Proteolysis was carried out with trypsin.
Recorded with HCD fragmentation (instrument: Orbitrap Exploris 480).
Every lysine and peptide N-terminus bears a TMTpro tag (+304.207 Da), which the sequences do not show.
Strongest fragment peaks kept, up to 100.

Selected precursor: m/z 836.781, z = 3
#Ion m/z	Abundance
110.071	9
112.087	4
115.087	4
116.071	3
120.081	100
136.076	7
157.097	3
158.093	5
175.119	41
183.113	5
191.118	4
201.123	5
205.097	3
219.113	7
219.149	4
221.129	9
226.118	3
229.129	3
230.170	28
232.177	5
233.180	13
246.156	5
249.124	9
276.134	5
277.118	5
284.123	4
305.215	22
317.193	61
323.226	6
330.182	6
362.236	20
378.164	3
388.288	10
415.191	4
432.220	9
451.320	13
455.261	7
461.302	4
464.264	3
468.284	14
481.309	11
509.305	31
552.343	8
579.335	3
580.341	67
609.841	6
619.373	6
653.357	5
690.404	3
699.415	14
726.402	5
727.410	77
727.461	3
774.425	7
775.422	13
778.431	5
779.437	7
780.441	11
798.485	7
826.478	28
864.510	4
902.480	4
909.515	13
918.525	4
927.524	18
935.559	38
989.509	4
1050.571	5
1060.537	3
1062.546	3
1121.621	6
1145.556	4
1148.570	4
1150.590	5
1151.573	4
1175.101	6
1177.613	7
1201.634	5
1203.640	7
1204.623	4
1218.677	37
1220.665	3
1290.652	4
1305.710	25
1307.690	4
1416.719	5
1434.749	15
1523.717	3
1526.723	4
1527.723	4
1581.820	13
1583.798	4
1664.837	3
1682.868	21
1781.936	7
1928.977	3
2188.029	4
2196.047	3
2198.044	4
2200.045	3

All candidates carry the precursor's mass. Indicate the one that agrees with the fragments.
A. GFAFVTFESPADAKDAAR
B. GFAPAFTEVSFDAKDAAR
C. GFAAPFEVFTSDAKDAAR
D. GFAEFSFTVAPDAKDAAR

A
The b and y ion matches total 22 for A, 12 for B, 12 for C and 15 for D.

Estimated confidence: 0.99
Matched peaks: 120.08 -> Imm-F | 727.41 -> b4 | 580.34 -> b3 | 317.19 -> y3 | 175.12 -> y1 | 935.56 -> y6 | 1218.68 -> y9 | 509.31 -> b2 | 826.48 -> b5 | 1305.71 -> y10 | 305.22 -> tag ion | 1682.87 -> y13 | 362.24 -> b1 | 927.52 -> b6 | 1434.75 -> y11 | 699.42 -> a4 | 468.28 -> y6^2 | 909.52 -> b6-18 | 1581.82 -> y12 | 481.31 -> a2 | 432.22 -> y4 | 249.12 -> int(TF) | 221.13 -> int(TF-28) | 552.34 -> a3 | 1781.94 -> y14 | 1203.64 -> b8 | 219.11 -> int(FA) | 798.49 -> a5 | 609.84 -> y9^2 | 1121.62 -> y8 | 619.37 -> int(DAK) | 183.11 -> int(VT-18) | 158.09 -> y1-17 | 246.16 -> y2 | 277.12 -> int(FE) | 653.36 -> y10^2 | 201.12 -> int(VT) | 284.12 -> int(PAD) | 191.12 -> int(FA-28) | 112.09 -> Imm-R-17 | 415.19 -> y4-17 | 918.53 -> y6-17 | 378.16 -> int(TFE) | 229.13 -> y2-17